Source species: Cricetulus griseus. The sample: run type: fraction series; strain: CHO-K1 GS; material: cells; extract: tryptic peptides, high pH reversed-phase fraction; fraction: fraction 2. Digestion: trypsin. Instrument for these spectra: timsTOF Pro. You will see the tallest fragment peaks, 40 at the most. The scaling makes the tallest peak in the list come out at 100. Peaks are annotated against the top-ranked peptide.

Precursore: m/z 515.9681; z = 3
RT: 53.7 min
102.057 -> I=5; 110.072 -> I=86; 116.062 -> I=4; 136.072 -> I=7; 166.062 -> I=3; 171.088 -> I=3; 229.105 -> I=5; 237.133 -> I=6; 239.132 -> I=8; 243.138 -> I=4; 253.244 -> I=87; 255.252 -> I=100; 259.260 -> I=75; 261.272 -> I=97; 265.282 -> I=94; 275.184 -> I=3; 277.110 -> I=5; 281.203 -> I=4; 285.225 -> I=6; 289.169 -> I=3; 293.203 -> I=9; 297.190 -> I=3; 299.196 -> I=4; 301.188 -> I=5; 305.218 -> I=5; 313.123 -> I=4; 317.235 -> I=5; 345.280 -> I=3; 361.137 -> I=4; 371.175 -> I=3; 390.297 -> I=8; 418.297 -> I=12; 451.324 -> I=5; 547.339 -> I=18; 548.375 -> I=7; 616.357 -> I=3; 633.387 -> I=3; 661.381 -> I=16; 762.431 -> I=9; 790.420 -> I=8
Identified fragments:
| m/z | ion |
|---|---|
| 110.072 | Imm-H |
| 390.297 | a1 |
| 418.297 | b1 |
| 451.324 | y1 |
| 547.339 | b2 |
| 548.375 | y2 |
| 633.387 | a3 |
| 661.381 | b3 |
| 762.431 | a4 |
| 790.420 | b4 |
Top candidate: [+304.2071]-IENEAHPK[+304.2071] - secure
PTMs: a TMTpro tag on the N-terminus and a TMTpro tag on K8 | Elemental formula: C56[13C]14H114N14[15N]4O20 | Monoisotopic mass: 1544.8808 Da | Intensity explained: 23% | Bond coverage: 6 of 7 | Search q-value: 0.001 | Protein: ATP-dependent RNA helicase (Ddx24, A0A8C2LMX8) | Protein positions: 343-350 | Taxon: Cricetulus griseus | Measured neutral mass: 1544.882 Da